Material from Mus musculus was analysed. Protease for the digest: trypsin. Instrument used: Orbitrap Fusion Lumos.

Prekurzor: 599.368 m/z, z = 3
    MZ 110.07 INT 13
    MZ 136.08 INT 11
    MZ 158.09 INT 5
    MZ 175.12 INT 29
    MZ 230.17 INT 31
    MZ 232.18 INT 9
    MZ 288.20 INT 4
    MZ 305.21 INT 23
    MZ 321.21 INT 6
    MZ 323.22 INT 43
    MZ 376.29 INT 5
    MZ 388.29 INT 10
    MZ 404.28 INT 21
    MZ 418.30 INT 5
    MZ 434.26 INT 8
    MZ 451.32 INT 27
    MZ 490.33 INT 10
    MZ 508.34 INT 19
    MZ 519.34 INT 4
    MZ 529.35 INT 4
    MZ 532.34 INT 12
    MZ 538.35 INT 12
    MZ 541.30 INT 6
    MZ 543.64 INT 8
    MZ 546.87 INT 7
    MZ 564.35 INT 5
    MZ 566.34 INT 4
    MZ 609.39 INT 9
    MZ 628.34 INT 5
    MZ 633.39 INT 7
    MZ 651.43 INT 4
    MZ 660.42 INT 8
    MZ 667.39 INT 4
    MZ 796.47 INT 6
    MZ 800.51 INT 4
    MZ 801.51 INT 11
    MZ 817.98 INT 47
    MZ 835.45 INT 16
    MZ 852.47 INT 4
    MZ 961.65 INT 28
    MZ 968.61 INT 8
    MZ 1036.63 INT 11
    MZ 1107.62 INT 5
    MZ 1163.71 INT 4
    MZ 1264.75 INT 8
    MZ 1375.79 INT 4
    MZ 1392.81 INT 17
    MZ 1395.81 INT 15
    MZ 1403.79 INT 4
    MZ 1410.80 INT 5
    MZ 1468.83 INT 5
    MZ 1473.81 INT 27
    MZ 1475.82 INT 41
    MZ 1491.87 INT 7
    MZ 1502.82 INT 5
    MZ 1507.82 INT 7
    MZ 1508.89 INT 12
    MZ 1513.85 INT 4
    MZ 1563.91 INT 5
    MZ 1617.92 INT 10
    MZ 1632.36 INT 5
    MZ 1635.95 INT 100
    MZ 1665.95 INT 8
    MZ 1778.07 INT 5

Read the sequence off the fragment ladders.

The neutral mass is 1795.082 Da for the 3+ precursor at m/z 599.368.

In the y series, reading runs from the C-terminus and begins at water plus a proton (19.018):
y1 175.12: +156.10 = R
y2 288.20: +113.08 = L/I
y4 529.35: +241.15 = maybe L/I + Q; order not shown
y5 961.65: +432.30 = K(+304.21)
y7 1163.71: +202.06 = maybe A + M, or C + V, or D + S; order not shown
y8 1264.75: +101.04 = T
y9 1392.81: +128.06 = Q
End of the y ladder to MH+: 403.28 = V with the terminal +304.21

The b ions, taken from the N-terminus, build up from a proton (1.007):
b1 404.28: +403.27 = V with the terminal +304.21
b2 532.34: +128.06 = Q
b3 633.39: +101.05 = T
b5 835.45: +202.06 = maybe A + M, or C + V, or D + S; order not shown
b7 1395.81: +560.36 = maybe K(+304.21) + Q; order not shown
b8 1508.89: +113.08 = L/I
The whole peptide (MH+ - H2O) lies 269.19 above the last b ion, matching maybe L/I + R; order not shown

Joining the ladders at b 1395.81 and y 529.35: 128.06 = Q

Putting the steps together: [TMTpro]-VQT<202.06>K[TMTpro]QLLR. This is not a full sequence. Each L may be isoleucine.

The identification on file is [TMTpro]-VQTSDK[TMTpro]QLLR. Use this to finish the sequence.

202.06 = SD (calculated 202.059)
Its calculated mass is 1795.081 Da, and the precursor gives 1795.082.

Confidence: 99%
Labelled peaks: 175.12 (y1) | 288.20 (y2) | 529.35 (y4) | 961.65 (y5) | 1163.71 (y7) | 1264.75 (y8) | 1392.81 (y9) | 404.28 (b1) | 532.34 (b2) | 633.39 (b3) | 835.45 (b5) | 1395.81 (b7) | 1508.89 (b8) | 158.09 (y1-NH3) | 1375.79 (y9-NH3) | 1491.87 (b8-NH3) | 376.29 (a1) | 305.21 (cleaved tag)